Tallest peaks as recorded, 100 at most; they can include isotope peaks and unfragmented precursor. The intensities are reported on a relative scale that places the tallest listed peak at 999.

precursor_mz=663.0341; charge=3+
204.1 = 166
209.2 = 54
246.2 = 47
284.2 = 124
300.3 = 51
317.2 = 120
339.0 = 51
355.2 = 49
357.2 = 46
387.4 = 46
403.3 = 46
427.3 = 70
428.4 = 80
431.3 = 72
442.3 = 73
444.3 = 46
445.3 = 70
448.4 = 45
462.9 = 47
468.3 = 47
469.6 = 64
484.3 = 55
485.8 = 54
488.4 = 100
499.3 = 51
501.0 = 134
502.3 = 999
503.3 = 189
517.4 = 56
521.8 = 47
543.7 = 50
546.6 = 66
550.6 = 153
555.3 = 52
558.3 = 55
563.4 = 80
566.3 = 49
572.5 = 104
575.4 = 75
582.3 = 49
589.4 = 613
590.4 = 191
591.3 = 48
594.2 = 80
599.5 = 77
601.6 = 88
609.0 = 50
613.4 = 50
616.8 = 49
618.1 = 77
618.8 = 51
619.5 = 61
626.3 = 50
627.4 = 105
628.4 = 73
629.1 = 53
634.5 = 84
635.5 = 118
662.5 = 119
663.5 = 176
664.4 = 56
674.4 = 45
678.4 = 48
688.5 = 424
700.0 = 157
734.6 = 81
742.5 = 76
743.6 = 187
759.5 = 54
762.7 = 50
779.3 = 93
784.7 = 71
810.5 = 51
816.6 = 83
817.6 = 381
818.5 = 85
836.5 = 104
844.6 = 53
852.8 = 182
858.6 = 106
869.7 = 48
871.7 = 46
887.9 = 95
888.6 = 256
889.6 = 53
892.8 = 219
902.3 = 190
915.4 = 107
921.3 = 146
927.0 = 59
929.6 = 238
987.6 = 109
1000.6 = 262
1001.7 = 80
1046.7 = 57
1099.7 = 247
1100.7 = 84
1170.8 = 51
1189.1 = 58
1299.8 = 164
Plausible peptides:
- ALVFGGELAAAVAEVSGQLGK (0.99)
PTMs: none | Chemical formula: C89H147N23O28 | Mass error: +0.9 ppm | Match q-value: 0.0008 | Residues whose order the peaks leave open: A1-L2, G6-E7, L8-A9
Assigned peaks:
  204.1 y2
  284.2 b3
  300.3 y3-NH3
  317.2 y3
  431.3 b4
  445.3 y4
  488.4 b5
  501.0 b11^2
  502.3 y5
  503.3 y5 M+1
  517.4 a6
  550.6 b12^2
  589.4 y6
  590.4 y6 M+1
  674.4 b7
  688.5 y7
  700.0 b15^2
  734.6 b16-H2O^2
  743.6 b16^2
  759.5 a8
  779.3 y17^2
  817.6 y8
  818.5 y8 M+1
  852.8 y18^2
  858.6 b9
  888.6 y9
  889.6 y9 M+1
  892.8 b19^2
  902.3 y19^2
  921.3 b20^2
  929.6 b10
  987.6 y10
  1000.6 b11
  1001.7 b11 M+1
  1099.7 b12
  1100.7 b12 M+1
  1170.8 b13
  1299.8 b14

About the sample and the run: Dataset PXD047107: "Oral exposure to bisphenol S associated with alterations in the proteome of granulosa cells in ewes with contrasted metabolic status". The sample originates from Ovis aries. The sample: strain: Ile-de-France; material: granulosa cells from preovulatory follicles; fraction: gel band 2. Digest: trypsin. Mass spectrometer: LTQ Orbitrap Velos. Fragments were measured at unit resolution, so match them within 0.5 m/z.